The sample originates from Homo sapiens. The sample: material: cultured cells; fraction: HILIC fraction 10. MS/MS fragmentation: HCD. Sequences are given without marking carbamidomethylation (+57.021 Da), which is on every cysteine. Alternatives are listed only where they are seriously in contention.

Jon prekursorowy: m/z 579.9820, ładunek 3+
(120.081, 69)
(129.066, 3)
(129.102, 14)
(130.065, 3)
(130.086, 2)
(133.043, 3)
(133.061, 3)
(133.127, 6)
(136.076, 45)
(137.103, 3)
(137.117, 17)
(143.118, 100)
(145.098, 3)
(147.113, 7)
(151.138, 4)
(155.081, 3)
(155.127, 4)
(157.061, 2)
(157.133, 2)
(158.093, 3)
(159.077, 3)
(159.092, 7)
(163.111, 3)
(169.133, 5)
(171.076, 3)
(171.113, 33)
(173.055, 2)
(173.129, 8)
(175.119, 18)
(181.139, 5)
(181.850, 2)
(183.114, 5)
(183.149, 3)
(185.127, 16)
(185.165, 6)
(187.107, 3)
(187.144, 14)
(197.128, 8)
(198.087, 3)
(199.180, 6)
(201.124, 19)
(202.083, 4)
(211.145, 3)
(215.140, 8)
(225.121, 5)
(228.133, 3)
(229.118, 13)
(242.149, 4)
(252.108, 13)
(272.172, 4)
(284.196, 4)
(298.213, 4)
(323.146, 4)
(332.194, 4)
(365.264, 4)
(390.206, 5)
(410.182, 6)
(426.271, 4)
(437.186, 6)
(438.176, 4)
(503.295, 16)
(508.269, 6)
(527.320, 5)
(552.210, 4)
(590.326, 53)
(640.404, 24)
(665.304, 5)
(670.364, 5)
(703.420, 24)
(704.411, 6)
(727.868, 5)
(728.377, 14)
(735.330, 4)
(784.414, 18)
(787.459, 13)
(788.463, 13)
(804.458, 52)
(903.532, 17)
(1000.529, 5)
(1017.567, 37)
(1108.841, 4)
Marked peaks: 129.066 = int(AG), 143.118 = a2, 158.093 = y1-NH3, 171.113 = b2, 173.129 = int(VT-CO), 175.119 = y1, 183.114 = int(VT-H2O), 187.144 = int(TI-CO), 197.128 = int(TI-H2O), 201.124 = int(VT), 215.140 = int(TI), 229.118 = int(LD), 242.149 = int(LQ), 252.108 = int(HN), 284.196 = b3, 323.146 = int(AGGH), 390.206 = y3, 503.295 = y4, 590.326 = y5, 670.364 = y13²⁺, 703.420 = y6, 727.868 = y14²⁺, 784.414 = y15²⁺, 804.458 = y7, 903.532 = y8, 1000.529 = y9-NH3, 1017.567 = y9
Proposed peptide: GILDAGGHNVTISLQSR
Confidence in the match: 0.99
Mods: none | Molecular formula: C73H124N24O25 | Calculated mass: 1736.9169 Da | Precursor error: +4.2 ppm | Intensity explained: 55% | Organism: Homo sapiens | Observed mass: 1736.924 Da | Residues the ladder does not order: G1-I2, A5-H8, Q15-S16